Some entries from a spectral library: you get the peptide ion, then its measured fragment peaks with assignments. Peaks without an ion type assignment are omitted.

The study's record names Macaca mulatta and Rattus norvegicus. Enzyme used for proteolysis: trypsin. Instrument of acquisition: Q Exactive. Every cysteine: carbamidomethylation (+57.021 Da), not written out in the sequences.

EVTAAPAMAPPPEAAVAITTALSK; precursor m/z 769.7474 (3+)
1. 201.123		478 = a2+
2. 229.118		254 = b2+
3. 240.133		183 = internal-AAP
4. 244.128		167 = internal-TAA
5. 300.134		180 = internal-PAM
6. 312.152		170 = b3-H2O+
7. 371.174		542 = internal-APAM
8. 383.191		803 = b4-H2O+
9. 401.200		228 = b4+
10. 418.269		166 = y4+
11. 421.207		254 = internal-PPPE
12. 454.226		524 = b5-H2O+
13. 472.239		422 = b5+
14. 492.242		204 = internal-PPPEA
15. 620.359		577 = y6+
16. 684.885		650 = y14++
17. 733.423		949 = y15++
18. 771.376		235 = b8+
19. 804.488		999 = y8+
20. 842.398		192 = b9+
21. 903.550		520 = y9+
22. 1045.614		170 = y11+
23. 1271.715		678 = y13+
24. 1368.775		296 = y14+
25. 1465.818		789 = y15+
Match probability: 0.99

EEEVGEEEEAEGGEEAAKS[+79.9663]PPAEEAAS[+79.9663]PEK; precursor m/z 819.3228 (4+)
1. 241.082		999 = b2-H2O+
2. 244.092		179 = internal-EGG
3. 259.091		829 = b2+
4. 316.113		390 = internal-GEE
5. 370.124		975 = b3-H2O+
6. 373.208		608 = y3+
7. 388.132		560 = b3+
8. 442.231		225 = y4-H3PO4+
9. 469.189		376 = b4-H2O+
10. 487.204		174 = b4+
11. 513.264		401 = y5-H3PO4+
12. 526.212		311 = b5-H2O+
13. 544.223		145 = b5+
14. 554.266		132 = y11-H3PO4++
15. 584.301		166 = y6-H3PO4+
16. 603.253		138 = y11++
17. 655.248		131 = b6-H2O+
18. 673.266		453 = b6+
19. 682.275		409 = y6+
20. 713.340		330 = y7-H3PO4+
21. 802.300		289 = b7+
22. 811.324		327 = y7+
23. 842.391		330 = y8-H3PO4+
24. 931.360		361 = b8+
25. 958.917		152 = y19-H3PO4++
26. 959.416		303 = y19-H3PO4++ iso1
27. 1010.474		178 = y10-H3PO4+
28. 1011.413		277 = y9+
29. 1060.396		374 = b9+
30. 1107.525		577 = y11-H3PO4+
31. 1205.501		625 = y11+
32. 1274.538		673 = y12-H3PO4+
Match probability: 0.99

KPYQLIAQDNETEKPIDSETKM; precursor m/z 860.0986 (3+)
1. 226.154		365 = b2+
2. 278.151		409 = y2+
3. 298.136		107 = y5++
4. 371.206		113 = b3-H2O+
5. 379.199		203 = y3+
6. 389.179		227 = internal-PYQ
7. 500.250		128 = b4-NH3+
8. 502.261		384 = internal-PYQL
9. 595.276		212 = y5+
10. 630.356		172 = b5+
11. 743.442		516 = b6+
12. 752.357		124 = y13-H2O++
13. 814.480		320 = b7+
14. 902.425		139 = y8-H2O+
15. 920.437		999 = y8+
16. 1057.572		325 = b9+
17. 1142.562		149 = b20-NH3++
18. 1177.558		546 = y10+
19. 1530.739		424 = b13+
Match probability: 0.98

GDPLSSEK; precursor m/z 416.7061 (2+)
1. 60.045		20 = Imm-S
2. 70.066		999 = Imm-P
3. 84.045		62 = Imm-E-H2O
4. 84.081		328 = Imm-K-NH3
5. 86.097		243 = Imm-L/I
6. 102.055		33 = Imm-E
7. 129.102		432 = y1-H2O+
8. 130.086		150 = y1-NH3+
9. 145.060		114 = a2+
10. 147.112		272 = y1+
11. 173.055		168 = b2+
12. 173.128		218 = internal-LS-CO
13. 183.149		217 = internal-PL-CO
14. 201.124		35 = internal-LS
15. 211.143		104 = internal-PL
16. 258.143		24 = y2-H2O+
17. 276.153		31 = y2+
18. 298.176		23 = internal-PLS
19. 330.681		497 = y6++
20. 363.186		66 = y3+
21. 450.218		389 = y4+
22. 563.301		223 = y5+
23. 660.352		229 = y6+
Match probability: 0.99

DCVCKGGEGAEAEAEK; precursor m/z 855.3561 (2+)
1. 129.102		583 = y1-H2O+
2. 130.086		175 = y1-NH3+
3. 147.112		461 = y1+
4. 201.085		140 = internal-AE
5. 276.064		743 = b2+
6. 289.131		481 = internal-CK
7. 347.191		459 = y3+
8. 375.133		222 = b3+
9. 547.272		169 = y5+
10. 990.431		180 = y10+
11. 1047.452		999 = y11+
12. 1175.546		189 = y12+
13. 1335.578		166 = y13+
Match probability: 0.99